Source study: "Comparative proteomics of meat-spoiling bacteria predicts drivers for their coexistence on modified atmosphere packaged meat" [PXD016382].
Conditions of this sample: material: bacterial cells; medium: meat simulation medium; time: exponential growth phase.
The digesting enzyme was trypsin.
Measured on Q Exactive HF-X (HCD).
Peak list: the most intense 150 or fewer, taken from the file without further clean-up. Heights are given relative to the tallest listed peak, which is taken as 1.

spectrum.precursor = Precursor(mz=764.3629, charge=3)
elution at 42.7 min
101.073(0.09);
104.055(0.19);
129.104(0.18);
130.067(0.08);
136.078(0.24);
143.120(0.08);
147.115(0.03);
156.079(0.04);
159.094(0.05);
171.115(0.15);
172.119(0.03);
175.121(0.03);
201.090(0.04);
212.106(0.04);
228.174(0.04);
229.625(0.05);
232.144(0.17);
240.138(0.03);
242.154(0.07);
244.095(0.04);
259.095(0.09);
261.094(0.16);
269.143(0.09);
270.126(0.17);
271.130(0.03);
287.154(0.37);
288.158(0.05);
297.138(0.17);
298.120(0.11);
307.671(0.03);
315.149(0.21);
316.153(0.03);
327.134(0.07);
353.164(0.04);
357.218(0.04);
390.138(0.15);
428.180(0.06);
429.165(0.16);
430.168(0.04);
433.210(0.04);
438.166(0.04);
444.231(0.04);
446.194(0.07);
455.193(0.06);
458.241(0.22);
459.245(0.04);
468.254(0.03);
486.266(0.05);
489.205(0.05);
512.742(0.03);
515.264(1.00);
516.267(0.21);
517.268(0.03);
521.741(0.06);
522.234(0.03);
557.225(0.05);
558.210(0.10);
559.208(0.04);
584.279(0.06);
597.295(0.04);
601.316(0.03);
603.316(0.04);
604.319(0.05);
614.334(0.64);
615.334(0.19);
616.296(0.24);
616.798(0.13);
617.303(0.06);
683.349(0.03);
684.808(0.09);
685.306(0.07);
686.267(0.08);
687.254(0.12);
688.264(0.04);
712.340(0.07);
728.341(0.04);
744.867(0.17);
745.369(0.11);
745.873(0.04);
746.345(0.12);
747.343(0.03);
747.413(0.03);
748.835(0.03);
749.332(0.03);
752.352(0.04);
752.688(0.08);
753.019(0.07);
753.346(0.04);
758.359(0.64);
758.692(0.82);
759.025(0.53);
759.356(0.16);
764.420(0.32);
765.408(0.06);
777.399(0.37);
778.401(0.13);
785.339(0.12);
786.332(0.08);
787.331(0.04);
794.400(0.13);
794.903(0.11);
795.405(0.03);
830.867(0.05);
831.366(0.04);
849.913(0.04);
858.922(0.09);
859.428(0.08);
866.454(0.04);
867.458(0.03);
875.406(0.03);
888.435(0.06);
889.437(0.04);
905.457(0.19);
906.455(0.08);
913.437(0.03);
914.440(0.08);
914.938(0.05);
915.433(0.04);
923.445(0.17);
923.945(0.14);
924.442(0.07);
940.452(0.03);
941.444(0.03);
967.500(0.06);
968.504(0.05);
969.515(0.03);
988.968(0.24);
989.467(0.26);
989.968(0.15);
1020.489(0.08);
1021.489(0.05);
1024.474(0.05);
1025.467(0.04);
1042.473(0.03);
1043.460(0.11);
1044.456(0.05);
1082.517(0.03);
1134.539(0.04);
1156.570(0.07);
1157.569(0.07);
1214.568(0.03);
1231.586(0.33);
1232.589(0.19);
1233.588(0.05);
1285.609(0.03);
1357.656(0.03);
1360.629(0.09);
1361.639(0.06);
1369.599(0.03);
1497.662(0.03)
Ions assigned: y1 +R 175.121 | y2 +G 232.144 | y4 +PE 458.241 | y4++ 229.625 | y5 +G 515.264 | y6 +V 614.334 | y6++ 307.671 | y7 +Y 777.399 | y8 +Q 905.457 | y9 +D 1020.489 | y10 +N 1134.539 | y11 +P 1231.586 | y11++ 616.296 | y12 +E 1360.629 | y13++ +K 744.867 | y14++ +V 794.400 | y15++ +E 858.922 | y16++ +E 923.445 | y17++ +M 988.968 | b2 +QW 315.149 | b3 +M 446.194 | y8-NH3 888.435 | y8-H2O++ 444.231 | y11-NH3 1214.568 | y15-H2O++ 849.913 | y16-H2O++ 914.440 | b2-H2O 297.138 | b2-NH3 298.120 | b3-H2O 428.180 | b3-NH3 429.165 | b4-H2O 557.225 | b4-NH3 558.210 | b5-H2O 686.267 | b5-NH3 687.254 | b6-H2O 785.339 | b7-H2O 913.437 | b8-H2O 1042.473 | b8-NH3 1043.460 | b8-H2O++ 521.741 | b8-NH3++ 522.234 | b11-NH3 1369.599 | b11-H2O++ 684.808 | b12-NH3 1497.662 | b12-H2O++ 748.835 | b13-NH3++ 830.867 | a1 101.073 | a2 287.154 | prec-H2O+++ 758.359 | int(PN) 212.106 | int(VK) 228.174 | int(DQ) 244.095 | int(EE) 259.095 | int(ME) 261.094 | int(PND) 327.134 | int(EVK) 357.218 | int(MEE) 390.138 | int(PNDQ) 455.193 | int(MEEV) 489.205 | imm M 104.055 | imm Y 136.078 | imm W 159.094 | a2 isotope 288.158 | b2 isotope 316.153 | b3-NH3 isotope 430.168 | y4 isotope 459.245 | y5 isotope 516.267 | y5 2nd isotope 517.268 | b4-NH3 isotope 559.208 | y6 isotope 615.334 | y11++ isotope 616.798 | y11++ 2nd isotope 617.303 | b11-H2O++ isotope 685.306 | b5-NH3 isotope 688.264 | y13++ isotope 745.369 | y13++ 2nd isotope 745.873 | b12-H2O++ isotope 749.332 | prec-H2O+++ isotope 758.692 | prec-H2O+++ 2nd isotope 759.025 | prec-H2O+++ 3rd isotope 759.356 | y7 isotope 778.401 | y14++ isotope 794.903 | y14++ 2nd isotope 795.405 | b13-NH3++ isotope 831.366 | y15++ isotope 859.428 | y8-NH3 isotope 889.437 | y8 isotope 906.455 | y16-H2O++ isotope 914.938 | y16-H2O++ 2nd isotope 915.433 | y16++ isotope 923.945 | y16++ 2nd isotope 924.442 | y17++ isotope 989.467 | y17++ 2nd isotope 989.968 | y9 isotope 1021.489 | b8-NH3 isotope 1044.456 | y11 isotope 1232.589 | y11 2nd isotope 1233.588 | y12 isotope 1361.639
ID: QWMEEVKEPNDQYVGPEGR (very strong, 99%)
Modified residues: none
Chemical formula: C99H147N27O34S
Monoisotopic mass: 2290.0324 Da
Error: +15.0 ppm
Bonds covered: 16 of 18
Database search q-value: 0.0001
Neutral mass: 2290.067 Da